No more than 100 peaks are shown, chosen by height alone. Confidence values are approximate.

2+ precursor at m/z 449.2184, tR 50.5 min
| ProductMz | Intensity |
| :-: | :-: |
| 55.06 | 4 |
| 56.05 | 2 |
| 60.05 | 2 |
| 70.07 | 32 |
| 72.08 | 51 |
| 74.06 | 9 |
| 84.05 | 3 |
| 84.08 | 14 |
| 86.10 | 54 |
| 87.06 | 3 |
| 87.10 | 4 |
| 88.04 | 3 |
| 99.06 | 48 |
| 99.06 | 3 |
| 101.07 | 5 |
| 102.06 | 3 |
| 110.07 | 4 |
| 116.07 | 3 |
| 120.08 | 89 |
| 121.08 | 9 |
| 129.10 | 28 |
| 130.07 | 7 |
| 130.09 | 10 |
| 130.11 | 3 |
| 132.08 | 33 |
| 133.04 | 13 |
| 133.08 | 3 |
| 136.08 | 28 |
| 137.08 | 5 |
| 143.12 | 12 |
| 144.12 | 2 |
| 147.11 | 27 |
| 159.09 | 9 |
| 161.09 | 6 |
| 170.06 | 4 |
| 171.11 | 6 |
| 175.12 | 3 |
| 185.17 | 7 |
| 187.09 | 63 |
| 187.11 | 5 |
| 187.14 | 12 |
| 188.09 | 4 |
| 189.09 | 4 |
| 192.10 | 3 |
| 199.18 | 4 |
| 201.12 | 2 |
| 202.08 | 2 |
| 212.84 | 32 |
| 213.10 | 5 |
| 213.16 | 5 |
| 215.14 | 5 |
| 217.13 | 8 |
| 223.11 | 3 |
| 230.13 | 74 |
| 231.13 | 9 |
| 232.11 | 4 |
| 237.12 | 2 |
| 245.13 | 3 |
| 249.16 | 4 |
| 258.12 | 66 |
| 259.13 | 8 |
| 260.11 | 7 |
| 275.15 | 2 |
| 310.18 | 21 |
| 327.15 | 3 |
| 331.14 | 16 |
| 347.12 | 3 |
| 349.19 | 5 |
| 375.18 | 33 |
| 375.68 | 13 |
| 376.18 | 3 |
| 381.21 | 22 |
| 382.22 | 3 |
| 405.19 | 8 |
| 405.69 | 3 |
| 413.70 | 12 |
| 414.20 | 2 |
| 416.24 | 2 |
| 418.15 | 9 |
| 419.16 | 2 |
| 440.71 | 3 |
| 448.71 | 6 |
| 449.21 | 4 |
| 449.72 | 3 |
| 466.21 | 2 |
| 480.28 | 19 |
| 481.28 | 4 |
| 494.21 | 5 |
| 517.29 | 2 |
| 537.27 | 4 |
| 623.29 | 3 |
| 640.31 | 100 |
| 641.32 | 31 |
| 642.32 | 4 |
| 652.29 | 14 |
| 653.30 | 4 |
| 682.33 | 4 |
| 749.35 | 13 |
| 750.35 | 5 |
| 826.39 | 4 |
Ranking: {"AWC(cam)VAYK": "99%"}
Formula: C42H60N10O10S
Mass error: +0.9 ppm
Matched intensity: 49%
Bonds covered: 6 of 6
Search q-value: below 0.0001
From protein: Coatomer subunit beta' (CNAG_04074, J9VLV1)
Position in protein: 274-280
Organism: Cryptococcus neoformans
Measured neutral mass: 896.422 Da
Order not shown by the fragments: none
Interpreted peaks: y5 at 640.31, a2 at 230.13, b2 at 258.12, V immonium at 72.08, y5 13C at 641.32, Y immonium at 136.08, y1-18 at 129.10, y1 at 147.11, y3 at 381.21, y2 at 310.18, y4 at 480.28, C(cam)VA internal at 331.14, K-17 immonium at 84.08, C(cam) immonium at 133.04, y6(2+) at 413.70, y1-17 at 130.09, a2 13C at 231.13, W immonium at 159.09, b3 at 418.15, y6-17(2+) at 405.19, b2 13C at 259.13, Y immonium 13C at 137.08, C(cam)VAY internal at 494.21, prec(2+) at 449.21, y5 13C2 at 642.32, y6 at 826.39, y4 13C at 481.28, y5-17 at 623.29, y6-17(2+) 13C at 405.69, y3 13C at 382.22, y1-18 13C at 130.11, prec(2+) 13C at 449.72, y6(2+) 13C at 414.20, b3 13C at 419.16

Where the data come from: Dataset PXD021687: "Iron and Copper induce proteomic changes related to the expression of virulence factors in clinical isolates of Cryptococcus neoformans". Sample: Cryptococcus neoformans VNI. Experimental condition: strain: clinical isolate 2807 (VNI); material: cytoplasmic protein extract of yeast cells; medium: minimal medium. Digested with trypsin. Instrument = Q Exactive HF.